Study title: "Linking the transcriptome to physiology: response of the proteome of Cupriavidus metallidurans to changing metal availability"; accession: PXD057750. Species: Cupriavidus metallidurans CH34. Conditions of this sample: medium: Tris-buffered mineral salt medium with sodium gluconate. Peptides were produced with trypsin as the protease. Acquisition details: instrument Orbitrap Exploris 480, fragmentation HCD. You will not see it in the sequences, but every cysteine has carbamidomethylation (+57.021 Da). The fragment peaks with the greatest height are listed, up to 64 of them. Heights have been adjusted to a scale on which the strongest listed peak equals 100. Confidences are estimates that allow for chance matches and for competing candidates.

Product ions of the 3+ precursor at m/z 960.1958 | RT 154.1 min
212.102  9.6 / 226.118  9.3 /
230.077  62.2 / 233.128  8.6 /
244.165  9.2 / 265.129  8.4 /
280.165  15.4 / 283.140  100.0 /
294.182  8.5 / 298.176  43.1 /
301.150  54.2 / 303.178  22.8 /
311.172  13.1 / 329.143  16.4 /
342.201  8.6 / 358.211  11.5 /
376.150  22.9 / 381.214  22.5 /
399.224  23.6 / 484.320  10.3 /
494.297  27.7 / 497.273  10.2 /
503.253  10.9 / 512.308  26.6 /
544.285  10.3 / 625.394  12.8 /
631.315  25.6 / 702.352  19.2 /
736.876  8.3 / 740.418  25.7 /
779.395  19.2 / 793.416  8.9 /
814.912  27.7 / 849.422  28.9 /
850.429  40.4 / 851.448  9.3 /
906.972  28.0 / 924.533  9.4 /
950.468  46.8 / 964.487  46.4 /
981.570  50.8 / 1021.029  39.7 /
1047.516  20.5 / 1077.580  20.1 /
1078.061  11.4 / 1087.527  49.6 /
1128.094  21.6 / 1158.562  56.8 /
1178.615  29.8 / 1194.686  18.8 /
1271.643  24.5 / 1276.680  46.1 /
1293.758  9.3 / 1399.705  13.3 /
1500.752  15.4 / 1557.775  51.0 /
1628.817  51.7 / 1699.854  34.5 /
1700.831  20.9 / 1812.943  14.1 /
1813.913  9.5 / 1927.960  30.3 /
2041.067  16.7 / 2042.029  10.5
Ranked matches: {"PYDPIKDFAPITNLVNVPNVLTVNPK": "probable"}
Modified residues: none; Elemental formula: C134H212N32O38; Mass error: +0.5 ppm; Bonds covered: 8 of 25; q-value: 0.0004; Protein match: Extra-cytoplasmic Solute Receptor (bug, Q1LP56); Cleavage: one end was not made by the enzyme; Order not shown by the fragments: P1-D3, P4-A9, P10-N13, N16-V17, P18-V23, P25-K26
Annotated peaks:
212.102  9.6 unknown / 226.118  9.3 unknown /
230.077  62.2 unknown / 233.128  8.6 a2 /
244.165  9.2 y2 / 265.129  8.4 unknown /
280.165  15.4 unknown / 283.140  100.0 unknown /
294.182  8.5 unknown / 298.176  43.1 unknown /
301.150  54.2 unknown / 303.178  22.8 unknown /
311.172  13.1 unknown / 329.143  16.4 unknown /
342.201  8.6 unknown / 358.211  11.5 y3 /
376.150  22.9 b3 / 381.214  22.5 unknown /
399.224  23.6 unknown / 484.320  10.3 unknown /
494.297  27.7 unknown / 497.273  10.2 unknown /
503.253  10.9 unknown / 512.308  26.6 unknown /
544.285  10.3 unknown / 625.394  12.8 unknown /
631.315  25.6 unknown / 702.352  19.2 unknown /
736.876  8.3 b13(2+) / 740.418  25.7 unknown /
779.395  19.2 unknown / 793.416  8.9 b14(2+) /
814.912  27.7 unknown / 849.422  28.9 unknown /
850.429  40.4 unknown / 851.448  9.3 unknown /
906.972  28.0 unknown / 924.533  9.4 unknown /
950.468  46.8 unknown / 964.487  46.4 unknown /
981.570  50.8 y9 / 1021.029  39.7 unknown /
1047.516  20.5 b9 / 1077.580  20.1 unknown /
1078.061  11.4 unknown / 1087.527  49.6 unknown /
1128.094  21.6 unknown / 1158.562  56.8 unknown /
1178.615  29.8 unknown / 1194.686  18.8 y11 /
1271.643  24.5 unknown / 1276.680  46.1 unknown /
1293.758  9.3 y12 / 1399.705  13.3 unknown /
1500.752  15.4 unknown / 1557.775  51.0 unknown /
1628.817  51.7 unknown / 1699.854  34.5 unknown /
1700.831  20.9 unknown / 1812.943  14.1 unknown /
1813.913  9.5 unknown / 1927.960  30.3 unknown /
2041.067  16.7 unknown / 2042.029  10.5 unknown